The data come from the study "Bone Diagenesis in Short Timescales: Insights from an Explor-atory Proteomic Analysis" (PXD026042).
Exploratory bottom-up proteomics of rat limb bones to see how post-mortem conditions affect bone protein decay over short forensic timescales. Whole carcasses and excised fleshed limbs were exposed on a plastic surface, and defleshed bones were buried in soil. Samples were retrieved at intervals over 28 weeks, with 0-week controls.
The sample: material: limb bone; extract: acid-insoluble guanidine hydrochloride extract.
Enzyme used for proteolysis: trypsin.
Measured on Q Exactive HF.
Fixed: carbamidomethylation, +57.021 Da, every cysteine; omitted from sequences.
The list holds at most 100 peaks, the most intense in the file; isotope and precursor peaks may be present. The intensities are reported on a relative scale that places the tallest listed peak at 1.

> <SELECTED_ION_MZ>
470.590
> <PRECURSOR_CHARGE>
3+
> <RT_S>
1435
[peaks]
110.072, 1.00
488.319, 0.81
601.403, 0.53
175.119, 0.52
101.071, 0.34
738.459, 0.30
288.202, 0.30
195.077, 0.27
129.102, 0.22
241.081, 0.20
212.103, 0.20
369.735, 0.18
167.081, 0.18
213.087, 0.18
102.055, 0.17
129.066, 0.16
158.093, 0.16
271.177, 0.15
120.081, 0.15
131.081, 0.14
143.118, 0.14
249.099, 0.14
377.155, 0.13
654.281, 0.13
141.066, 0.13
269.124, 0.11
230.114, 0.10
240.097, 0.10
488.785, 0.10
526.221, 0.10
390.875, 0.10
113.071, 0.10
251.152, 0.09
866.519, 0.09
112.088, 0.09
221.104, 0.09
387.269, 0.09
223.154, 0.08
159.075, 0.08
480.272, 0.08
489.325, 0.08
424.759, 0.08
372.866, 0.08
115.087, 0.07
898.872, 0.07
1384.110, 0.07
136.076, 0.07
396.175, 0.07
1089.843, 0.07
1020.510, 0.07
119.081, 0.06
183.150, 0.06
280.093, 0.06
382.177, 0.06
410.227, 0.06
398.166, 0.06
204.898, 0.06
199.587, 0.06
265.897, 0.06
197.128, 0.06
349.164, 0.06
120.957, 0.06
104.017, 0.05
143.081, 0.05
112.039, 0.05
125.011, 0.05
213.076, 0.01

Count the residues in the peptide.
Residues: 12.

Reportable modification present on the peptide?
No modifications to list.

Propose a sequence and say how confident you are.
* QEGTQQHITVLR - 0.99

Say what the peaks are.
110.072 [immonium H] | 488.319 [y(4)] | 601.403 [y(5)] | 175.119 [y(1)] | 101.071 [a(1)] | 738.459 [y(6)] | 288.202 [y(2)] | 241.081 [b(2)-NH3] | 369.735 [y(6)++] | 102.055 [immonium E] | 158.093 [y(1)-NH3] | 271.177 [y(2)-NH3] | 131.081 [internal-GT-CO] | 654.281 [b(6)-H2O] | 141.066 [internal-GT-H2O] | 230.114 [a(2)] | 240.097 [b(2)-H2O] | 488.785 [y(8)-H2O++] | 526.221 [b(5)-H2O] | 251.152 [internal-HI] | 866.519 [y(7)] | 112.088 [immonium R-NH3] | 387.269 [y(3)] | 223.154 [internal-HI-CO] | 159.075 [internal-GT] | 489.325 [y(4) M+1] | 424.759 [y(7)-H2O++] | 396.175 [b(7)-H2O++] | 398.166 [b(4)-H2O]

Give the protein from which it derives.
Cathepsin G (Ctsg, P17977, Rattus norvegicus), residues 82 to 93; it is shared, with other genes numbering 1.